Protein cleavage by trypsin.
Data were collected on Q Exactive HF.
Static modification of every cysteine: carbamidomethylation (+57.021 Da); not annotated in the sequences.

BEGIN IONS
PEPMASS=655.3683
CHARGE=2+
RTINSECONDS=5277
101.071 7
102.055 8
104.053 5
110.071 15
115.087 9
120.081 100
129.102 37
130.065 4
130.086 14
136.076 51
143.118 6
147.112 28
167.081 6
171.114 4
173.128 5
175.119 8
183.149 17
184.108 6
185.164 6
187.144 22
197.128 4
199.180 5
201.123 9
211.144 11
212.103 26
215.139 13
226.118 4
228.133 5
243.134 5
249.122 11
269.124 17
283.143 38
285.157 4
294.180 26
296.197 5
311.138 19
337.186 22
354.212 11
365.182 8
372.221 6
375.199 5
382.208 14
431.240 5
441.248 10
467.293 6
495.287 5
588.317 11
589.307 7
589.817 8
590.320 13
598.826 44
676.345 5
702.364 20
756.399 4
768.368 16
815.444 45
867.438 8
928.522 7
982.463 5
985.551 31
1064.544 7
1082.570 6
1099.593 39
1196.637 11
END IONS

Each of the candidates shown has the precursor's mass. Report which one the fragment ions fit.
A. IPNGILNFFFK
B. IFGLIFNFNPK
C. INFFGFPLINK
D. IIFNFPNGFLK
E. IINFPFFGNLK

Chosen: A (IPNGILNFFFK). In terms of matched b and y ions, the counts are 14 for A, 3 for B, 5 for C, 3 for D and 3 for E.

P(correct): 99%
Peak assignments: immonium F at 120.081, y6 at 815.444, y10 2+ at 598.826, y9 at 1099.593, y1-H2O at 129.102, y8 at 985.551, y1 at 147.112, int(PN) at 212.103, y2 at 294.180, y5 at 702.364, a2 at 183.149, int(PNG) at 269.124, y1-NH3 at 130.086, b4 at 382.208, b2 at 211.144, y10 at 1196.637, a4 at 354.212, y4 at 588.317, y3 at 441.248, b4-NH3 at 365.182, y7 at 928.522, int(PN-CO) at 184.108, y9-NH3 at 1082.570, int(GI-CO) at 143.118, a5 at 467.293, b5 at 495.287, int(LN) at 228.133, int(LNF) at 375.199, int(NGI) at 285.157, int(GI) at 171.114
Another precursor seems to contribute: FYVTIENNDVSSYHFK/3 at m/z 654.98, with b2 at 311.138, y3 at 431.240, y6 at 768.368, y7 at 867.438, y8 at 982.463